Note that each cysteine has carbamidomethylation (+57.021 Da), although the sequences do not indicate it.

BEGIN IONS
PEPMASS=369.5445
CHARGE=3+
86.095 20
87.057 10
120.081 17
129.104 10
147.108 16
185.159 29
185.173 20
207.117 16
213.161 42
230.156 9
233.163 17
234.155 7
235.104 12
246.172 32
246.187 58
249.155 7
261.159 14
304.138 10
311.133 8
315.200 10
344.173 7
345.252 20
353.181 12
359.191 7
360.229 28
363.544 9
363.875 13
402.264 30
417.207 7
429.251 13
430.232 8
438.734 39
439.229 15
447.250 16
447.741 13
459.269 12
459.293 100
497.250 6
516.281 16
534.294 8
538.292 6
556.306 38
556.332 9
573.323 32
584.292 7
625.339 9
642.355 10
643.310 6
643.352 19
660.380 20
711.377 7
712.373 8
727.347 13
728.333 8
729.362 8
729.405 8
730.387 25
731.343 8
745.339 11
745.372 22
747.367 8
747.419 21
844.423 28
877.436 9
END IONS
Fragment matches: 246.187 y2; 345.252 y3; 459.293 y5; 660.380 y7; 447.741 y9++; 213.161 b2; 360.229 b3; 534.294 b5; 129.104 y1-H2O; 556.306 y6-NH3; 642.355 y7-H2O; 643.352 y7-NH3; 729.405 y8-H2O; 730.387 y8-NH3; 877.436 y9-NH3; 438.734 y9-H2O++; 439.229 y9-NH3++; 429.251 b4-H2O; 516.281 b5-H2O; 844.423 b9-NH3; 363.544 precursor-H2O+++; 363.875 precursor-NH3+++; 261.159 internal LF; 86.095 L/I immonium; 87.057 N immonium; 120.081 F immonium
Leading candidate: VLFSSNGGVVK (secure)
Modifications: none | Explained intensity: 56% | Bond coverage: 7 of 10 | Organism: Homo sapiens | Order not fixed by the main ion series: V1-L2, V10-K11

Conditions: Sample origin: Homo sapiens. The sample: strain: 585A1 induced pluripotent stem cell line; material: cells. The sample was digested using trypsin. MS/MS acquired on TripleTOF 5600.